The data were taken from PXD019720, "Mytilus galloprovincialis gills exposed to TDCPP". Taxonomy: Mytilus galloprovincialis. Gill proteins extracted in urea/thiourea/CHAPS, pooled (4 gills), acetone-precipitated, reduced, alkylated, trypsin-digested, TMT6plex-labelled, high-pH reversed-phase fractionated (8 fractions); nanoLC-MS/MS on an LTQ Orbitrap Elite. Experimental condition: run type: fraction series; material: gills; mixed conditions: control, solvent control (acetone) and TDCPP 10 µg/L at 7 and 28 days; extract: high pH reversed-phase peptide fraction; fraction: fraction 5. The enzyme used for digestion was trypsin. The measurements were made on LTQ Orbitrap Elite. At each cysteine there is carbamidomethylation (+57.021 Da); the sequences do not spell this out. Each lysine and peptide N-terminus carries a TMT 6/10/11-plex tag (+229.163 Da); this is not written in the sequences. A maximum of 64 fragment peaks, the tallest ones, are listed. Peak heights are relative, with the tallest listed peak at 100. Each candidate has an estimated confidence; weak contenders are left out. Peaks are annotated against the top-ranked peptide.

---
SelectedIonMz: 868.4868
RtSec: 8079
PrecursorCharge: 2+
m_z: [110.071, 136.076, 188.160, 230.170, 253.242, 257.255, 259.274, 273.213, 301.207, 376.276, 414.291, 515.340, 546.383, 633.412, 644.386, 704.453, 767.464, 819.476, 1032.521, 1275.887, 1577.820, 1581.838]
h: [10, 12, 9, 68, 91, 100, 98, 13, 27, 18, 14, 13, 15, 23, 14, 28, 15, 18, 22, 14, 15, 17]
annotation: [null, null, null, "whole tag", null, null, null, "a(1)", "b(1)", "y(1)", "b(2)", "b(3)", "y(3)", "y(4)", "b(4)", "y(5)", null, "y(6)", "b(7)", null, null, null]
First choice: ALTECLDASGLK (99%)
PTMs: only the fixed ones | Chemical formula: C69[13C]8H132N16[15N]2O24S | Calculated monoisotopic mass: 1734.9592 Da | Cleavages seen: 9 of 11 | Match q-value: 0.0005 | Protein: threonine--tRNA ligase (MGAL_10B042601, A0A8B6C556) | Organism: Mytilus galloprovincialis | Measured neutral mass: 1734.959 Da | Order taken from the database: C5-L6, G10-L11